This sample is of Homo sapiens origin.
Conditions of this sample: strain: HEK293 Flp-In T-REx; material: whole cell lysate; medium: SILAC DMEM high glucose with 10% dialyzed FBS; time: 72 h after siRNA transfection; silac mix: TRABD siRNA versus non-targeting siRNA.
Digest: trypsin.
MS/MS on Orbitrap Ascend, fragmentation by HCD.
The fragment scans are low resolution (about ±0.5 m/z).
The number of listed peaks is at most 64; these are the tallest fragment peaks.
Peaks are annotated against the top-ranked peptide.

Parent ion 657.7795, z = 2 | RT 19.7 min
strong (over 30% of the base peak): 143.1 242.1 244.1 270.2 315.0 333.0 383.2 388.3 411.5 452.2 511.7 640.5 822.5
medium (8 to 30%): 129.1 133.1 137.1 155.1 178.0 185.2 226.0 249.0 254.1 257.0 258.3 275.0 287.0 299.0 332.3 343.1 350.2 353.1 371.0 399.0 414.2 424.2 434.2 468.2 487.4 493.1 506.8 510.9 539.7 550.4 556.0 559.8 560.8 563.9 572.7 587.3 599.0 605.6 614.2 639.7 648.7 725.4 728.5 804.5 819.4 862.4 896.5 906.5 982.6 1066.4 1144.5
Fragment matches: 133.1 (a1) | 137.1 (y1-H2O) | 155.1 (y1) | 254.1 (y2) | 315.0 (b3-H2O) | 333.0 (b3) | 452.2 (y4) | 493.1 (b4) | 648.7 (precursor-H2O(2+)) | 725.4 (y7) | 822.5 (y8) | 982.6 (y9)
Call: C[+57.0215]GDC[+57.0215]PSADPTVK[+8.0142] [very strong]
Error: -2.0 ppm
Matched intensity: 26%
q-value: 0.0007
Source protein: Elongator complex protein 1 (ELP1, O95163)
Residues: 453-464
Taxon: Homo sapiens
Order taken from the database: C1-D3, S6-D8, P9-T10